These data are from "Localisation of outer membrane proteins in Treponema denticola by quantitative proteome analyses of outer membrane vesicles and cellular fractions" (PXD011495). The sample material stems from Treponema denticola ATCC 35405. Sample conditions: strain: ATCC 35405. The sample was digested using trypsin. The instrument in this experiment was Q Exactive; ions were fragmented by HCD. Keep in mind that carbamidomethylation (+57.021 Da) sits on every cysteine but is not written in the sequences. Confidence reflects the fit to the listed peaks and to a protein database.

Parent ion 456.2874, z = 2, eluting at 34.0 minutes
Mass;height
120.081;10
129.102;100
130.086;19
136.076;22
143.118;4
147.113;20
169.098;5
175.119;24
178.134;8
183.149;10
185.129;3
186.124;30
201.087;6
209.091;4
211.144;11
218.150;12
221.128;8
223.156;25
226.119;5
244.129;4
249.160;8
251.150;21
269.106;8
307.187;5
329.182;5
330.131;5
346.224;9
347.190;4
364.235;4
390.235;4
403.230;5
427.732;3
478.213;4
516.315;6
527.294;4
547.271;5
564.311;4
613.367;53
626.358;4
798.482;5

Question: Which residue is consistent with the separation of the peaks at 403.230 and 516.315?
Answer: Spacing 113.085 -> leucine or isoleucine (L/I), residue mass 113.084.

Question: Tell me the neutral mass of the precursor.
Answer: Computed: 910.560 Da. Method: (m/z − 1.00728) × 2.

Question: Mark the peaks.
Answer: 143.118 [a(2)] | 175.119 [y(1)] | 307.187 [y(5)++] | 403.230 [y(3)] | 516.315 [y(4)] | 613.367 [y(5)] | 798.482 [y(7)]

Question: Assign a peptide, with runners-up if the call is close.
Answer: LGKPLIDR
Est. probability: 99%

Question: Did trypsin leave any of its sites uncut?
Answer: There are none.